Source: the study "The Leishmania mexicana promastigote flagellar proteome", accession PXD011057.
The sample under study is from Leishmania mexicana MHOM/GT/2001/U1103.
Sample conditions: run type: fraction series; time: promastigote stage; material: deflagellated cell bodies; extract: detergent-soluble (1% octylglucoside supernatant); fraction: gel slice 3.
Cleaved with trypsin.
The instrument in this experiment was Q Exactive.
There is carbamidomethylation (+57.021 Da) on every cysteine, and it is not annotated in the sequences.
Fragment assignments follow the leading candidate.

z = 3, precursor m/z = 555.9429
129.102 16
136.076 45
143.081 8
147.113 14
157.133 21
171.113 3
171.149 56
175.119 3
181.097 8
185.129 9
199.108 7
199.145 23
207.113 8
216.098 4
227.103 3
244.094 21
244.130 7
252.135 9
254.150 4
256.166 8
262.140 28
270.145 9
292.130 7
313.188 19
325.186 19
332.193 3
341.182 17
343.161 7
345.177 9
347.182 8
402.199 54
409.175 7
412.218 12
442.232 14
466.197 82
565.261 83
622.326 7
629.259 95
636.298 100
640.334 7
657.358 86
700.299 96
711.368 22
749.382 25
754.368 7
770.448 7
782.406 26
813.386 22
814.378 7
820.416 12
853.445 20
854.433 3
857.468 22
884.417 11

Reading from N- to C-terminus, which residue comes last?
Residue: lysine (K).

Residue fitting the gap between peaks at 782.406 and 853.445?
They sit 71.039 apart, and that matches alanine (A) (residue mass 71.037).

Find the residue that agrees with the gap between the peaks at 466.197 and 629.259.
The distance between the peaks is 163.062, which fits the residue mass of tyrosine (Y), 163.063.

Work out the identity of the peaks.
129.102 y1-H2O | 136.076 immonium Y | 143.081 internal AA | 147.113 y1 | 157.133 internal AL-CO | 171.113 internal PT-CO | 171.149 a2 | 181.097 internal PT-H2O | 185.129 internal AL | 199.108 internal PT | 199.145 b2 | 216.098 internal NE-CO | 227.103 internal EP | 244.094 internal NE | 244.130 y2-H2O | 252.135 internal PTA-H2O | 256.166 internal AAL | 262.140 y2 | 270.145 internal PTA | 292.130 internal AYG | 313.188 b3 | 341.182 internal PTAA | 343.161 internal VNE | 345.177 y3-CH4SO | 402.199 y4-CH4SO | 409.175 y3 | 412.218 internal PTAAA | 442.232 b4 | 466.197 y4 | 565.261 y5-CH4SO | 622.326 b6-H2O | 629.259 y5 | 636.298 y6-CH4SO | 640.334 b6 | 700.299 y6 | 711.368 b7 | 749.382 y7-CH4SO | 782.406 b8 | 813.386 y7 | 820.416 y8-CH4SO | 853.445 b9 | 884.417 y8

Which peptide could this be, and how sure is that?
#1 VVNEPTAAALAYGM(ox)DK, probability 99%